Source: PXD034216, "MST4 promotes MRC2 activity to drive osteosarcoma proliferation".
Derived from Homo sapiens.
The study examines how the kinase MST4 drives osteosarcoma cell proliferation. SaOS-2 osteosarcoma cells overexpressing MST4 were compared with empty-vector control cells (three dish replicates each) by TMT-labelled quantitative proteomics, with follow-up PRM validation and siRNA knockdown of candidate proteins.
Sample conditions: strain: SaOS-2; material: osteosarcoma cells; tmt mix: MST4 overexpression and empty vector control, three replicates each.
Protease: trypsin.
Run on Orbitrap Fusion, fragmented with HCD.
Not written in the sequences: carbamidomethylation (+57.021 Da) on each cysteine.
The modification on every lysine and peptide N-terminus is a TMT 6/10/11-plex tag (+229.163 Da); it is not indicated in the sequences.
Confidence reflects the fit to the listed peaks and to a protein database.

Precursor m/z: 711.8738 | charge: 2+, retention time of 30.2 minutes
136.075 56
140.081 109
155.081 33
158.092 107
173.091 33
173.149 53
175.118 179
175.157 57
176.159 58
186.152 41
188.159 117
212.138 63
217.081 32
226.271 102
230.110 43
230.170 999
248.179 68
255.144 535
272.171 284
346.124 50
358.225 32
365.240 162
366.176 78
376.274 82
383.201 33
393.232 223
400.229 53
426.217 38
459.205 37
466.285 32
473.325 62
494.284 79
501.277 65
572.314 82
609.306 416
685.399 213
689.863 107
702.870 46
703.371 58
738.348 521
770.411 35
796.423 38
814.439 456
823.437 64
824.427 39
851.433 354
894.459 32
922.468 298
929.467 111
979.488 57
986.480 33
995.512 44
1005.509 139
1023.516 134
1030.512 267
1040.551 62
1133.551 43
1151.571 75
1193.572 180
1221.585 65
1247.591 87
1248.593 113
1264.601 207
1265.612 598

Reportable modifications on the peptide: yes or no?
Modifications to report: none.

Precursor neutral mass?
1421.733 Da, i.e. (m/z − 1.00728) × 2.

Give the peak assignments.
* 136.075 = immonium Y
* 155.081 = int(AT-H2O)
* 158.092 = y1-NH3
* 173.091 = int(AT)
* 175.118 = y1
* 217.081 = int(TD)
* 230.110 = int(TQ)
* 230.170 = cleaved tag
* 255.144 = y2-NH3
* 272.171 = y2
* 346.124 = int(TDE)
* 365.240 = a1
* 383.201 = y3-NH3
* 393.232 = b1
* 400.229 = y3
* 459.205 = int(TDEL)
* 466.285 = a2
* 494.284 = b2
* 501.277 = y4
* 572.314 = y5
* 609.306 = b3
* 685.399 = y6
* 702.870 = prec-H2O²⁺
* 703.371 = prec-H2O²⁺+i
* 738.348 = b4
* 796.423 = y7-H2O
* 814.439 = y7
* 823.437 = a5
* 851.433 = b5
* 922.468 = b6
* 929.467 = y8
* 1005.509 = b7-H2O
* 1023.516 = b7
* 1030.512 = y9
* 1151.571 = b8

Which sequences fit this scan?
YTDELATQPR (0.99)